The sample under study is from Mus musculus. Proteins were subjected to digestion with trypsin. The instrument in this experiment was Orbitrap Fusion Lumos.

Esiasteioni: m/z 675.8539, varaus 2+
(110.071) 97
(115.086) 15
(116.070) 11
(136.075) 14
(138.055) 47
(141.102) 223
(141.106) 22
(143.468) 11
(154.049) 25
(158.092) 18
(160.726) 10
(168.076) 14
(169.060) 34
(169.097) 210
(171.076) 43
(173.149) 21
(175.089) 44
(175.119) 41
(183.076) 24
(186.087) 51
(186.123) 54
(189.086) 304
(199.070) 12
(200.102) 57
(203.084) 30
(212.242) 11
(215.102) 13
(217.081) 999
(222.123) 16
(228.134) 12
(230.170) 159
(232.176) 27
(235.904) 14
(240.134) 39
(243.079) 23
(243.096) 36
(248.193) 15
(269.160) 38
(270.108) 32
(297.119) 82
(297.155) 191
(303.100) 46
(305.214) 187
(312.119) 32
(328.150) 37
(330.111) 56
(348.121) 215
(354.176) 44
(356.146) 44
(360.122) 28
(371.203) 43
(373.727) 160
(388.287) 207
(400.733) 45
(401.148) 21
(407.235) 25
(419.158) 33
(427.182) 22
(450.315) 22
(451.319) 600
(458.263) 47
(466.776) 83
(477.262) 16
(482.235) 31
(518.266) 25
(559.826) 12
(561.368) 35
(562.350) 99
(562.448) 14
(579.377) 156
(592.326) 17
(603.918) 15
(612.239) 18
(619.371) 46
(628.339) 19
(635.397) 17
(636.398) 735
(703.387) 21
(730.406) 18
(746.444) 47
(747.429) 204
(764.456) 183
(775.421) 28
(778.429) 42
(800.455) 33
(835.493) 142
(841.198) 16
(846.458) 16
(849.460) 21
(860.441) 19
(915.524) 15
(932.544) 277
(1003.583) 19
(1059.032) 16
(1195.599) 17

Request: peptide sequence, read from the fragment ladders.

Precursor m/z 675.8539, charge 2+, neutral mass 1349.693 Da.

y series, read from the C-terminus, beginning at water plus a proton (19.018):
y1 451.319: +432.301 = K(+304.21)
y2 579.377: +128.058 = Q
y3 636.398: +57.021 = G
y4 764.456: +128.058 = Q
y5 835.493: +71.037 = A
y6 932.544: +97.051 = P
y7 1003.583: +71.039 = A
Subtract the last y ion from the whole peptide (MH+): 347.12 = residues not identified by this step

b series, N-terminal end first, starting from the mass of a proton (1.007):
b2 217.081: +216.074 = a gap (could be D + T, or E + S, in either order)
b3 348.121: +131.040 = M
b4 419.158: +71.037 = A

Combined: {216.074}MAPAQGQK[+304.2071]. These steps give only the mass of each gap.

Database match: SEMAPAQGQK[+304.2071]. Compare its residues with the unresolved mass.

SE accounts for the 216.074 gap (calc. 216.075).
Total: 1349.693 Da calculated, 1349.693 Da from the precursor.

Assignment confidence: 99%
Fragment ions:
141.102: int(AP-CO)
158.092: int(QG-CO)
169.097: int(AP)
175.089: int(MA-CO)
186.087: int(QG)
189.086: a2+
199.070: b2-H2O+
200.102: int(AQ)
203.084: int(MA)
217.081: b2+
240.134: int(APA)
297.155: int(PAQ)
305.214: whole tag
330.111: b3-H2O+
348.121: b3+
354.176: int(PAQG)
401.148: b4-H2O+
419.158: b4+
451.319: y1+
458.263: y6-NH3++
466.776: y6++
482.235: int(PAQGQ)
561.368: y2-H2O+
562.350: y2-NH3+
579.377: y2+
619.371: y3-NH3+
636.398: y3+
746.444: y4-H2O+
747.429: y4-NH3+
764.456: y4+
835.493: y5+
915.524: y6-NH3+
932.544: y6+
1003.583: y7+